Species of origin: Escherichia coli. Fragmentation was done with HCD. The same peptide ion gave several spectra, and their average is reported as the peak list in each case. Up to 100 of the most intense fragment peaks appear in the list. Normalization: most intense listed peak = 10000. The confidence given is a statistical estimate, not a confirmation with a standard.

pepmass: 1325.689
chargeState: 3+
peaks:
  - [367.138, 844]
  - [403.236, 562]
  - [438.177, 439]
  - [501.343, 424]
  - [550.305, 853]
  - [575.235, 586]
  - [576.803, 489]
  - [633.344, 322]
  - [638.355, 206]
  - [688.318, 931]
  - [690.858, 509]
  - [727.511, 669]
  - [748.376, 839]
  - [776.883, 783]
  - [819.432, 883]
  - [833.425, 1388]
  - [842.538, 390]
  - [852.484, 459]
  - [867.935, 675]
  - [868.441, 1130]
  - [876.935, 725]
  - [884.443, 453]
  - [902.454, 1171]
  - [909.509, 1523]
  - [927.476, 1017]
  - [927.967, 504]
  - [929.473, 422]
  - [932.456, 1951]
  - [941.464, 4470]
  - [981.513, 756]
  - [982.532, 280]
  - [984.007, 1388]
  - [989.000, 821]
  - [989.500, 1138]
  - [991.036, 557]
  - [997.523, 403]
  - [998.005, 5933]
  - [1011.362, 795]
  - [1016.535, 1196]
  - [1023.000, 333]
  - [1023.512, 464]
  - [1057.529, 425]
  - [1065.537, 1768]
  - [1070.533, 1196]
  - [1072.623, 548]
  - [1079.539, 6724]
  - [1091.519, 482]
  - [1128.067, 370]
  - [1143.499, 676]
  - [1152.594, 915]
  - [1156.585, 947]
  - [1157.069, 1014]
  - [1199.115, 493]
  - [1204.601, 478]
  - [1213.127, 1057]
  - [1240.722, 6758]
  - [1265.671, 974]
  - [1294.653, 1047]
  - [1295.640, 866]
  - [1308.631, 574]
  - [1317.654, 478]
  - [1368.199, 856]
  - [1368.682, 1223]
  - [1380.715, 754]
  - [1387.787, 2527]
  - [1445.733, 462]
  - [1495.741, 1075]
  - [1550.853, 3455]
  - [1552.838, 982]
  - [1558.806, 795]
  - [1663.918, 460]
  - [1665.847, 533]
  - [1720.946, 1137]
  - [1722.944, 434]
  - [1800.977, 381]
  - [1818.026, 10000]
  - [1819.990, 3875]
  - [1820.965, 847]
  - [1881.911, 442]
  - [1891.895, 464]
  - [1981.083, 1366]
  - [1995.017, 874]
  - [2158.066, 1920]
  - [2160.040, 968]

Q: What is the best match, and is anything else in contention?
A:
* HNDAHLTLIHIDDGLSELYPGIYFPATEDILQLLK (0.99)

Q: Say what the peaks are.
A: 501.34 is y(4) | 727.51 is y(6) | 842.54 is y(7) | 1072.62 is y(9) | 1240.72 is y(11) | 1387.79 is y(12) | 1550.85 is y(13) | 1663.92 is y(14) | 1720.95 is y(15) | 1818.03 is y(16) | 909.51 is y(16)(2+) | 1981.08 is y(17) | 991.04 is y(17)(2+) | 367.14 is b(3) | 438.18 is b(4) | 575.24 is b(5) | 688.32 is b(6) | 902.45 is b(8) | 1152.59 is b(10) | 576.80 is b(10)(2+) | 1265.67 is b(11) | 633.34 is b(11)(2+) | 1380.72 is b(12) | 690.86 is b(12)(2+) | 1495.74 is b(13) | 748.38 is b(13)(2+) | 776.88 is b(14)(2+) | 1665.85 is b(15) | 833.43 is b(15)(2+) | 876.94 is b(16)(2+) | 1881.91 is b(17) | 941.46 is b(17)(2+) | 1995.02 is b(18) | 998.01 is b(18)(2+) | 2158.07 is b(19) | 1079.54 is b(19)(2+) | 1128.07 is b(20)(2+) | 1156.59 is b(21)(2+) | 1213.13 is b(22)(2+) | 1294.65 is b(23)(2+) | 1368.20 is b(24)(2+) | 852.48 is y(15)-NH3(2+) | 1800.98 is y(16)-NH3 | 982.53 is y(17)-NH3(2+) | 884.44 is b(8)-H2O | 997.52 is b(9)-H2O | 867.94 is b(16)-H2O(2+) | 868.44 is b(16)-NH3(2+) | 932.46 is b(17)-H2O(2+) | 989.00 is b(18)-H2O(2+) | 989.50 is b(18)-NH3(2+) | 1070.53 is b(19)-H2O(2+) | 1204.60 is b(22)-NH3(2+) | 1157.07 is b(21)(2+) 13C | 1368.68 is b(24)(2+) 13C

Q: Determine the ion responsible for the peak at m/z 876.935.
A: At m/z 876.935: b(16)(2+), corresponding to the first 16 residues (HNDAHLTLIHIDDGLS), charge 2+.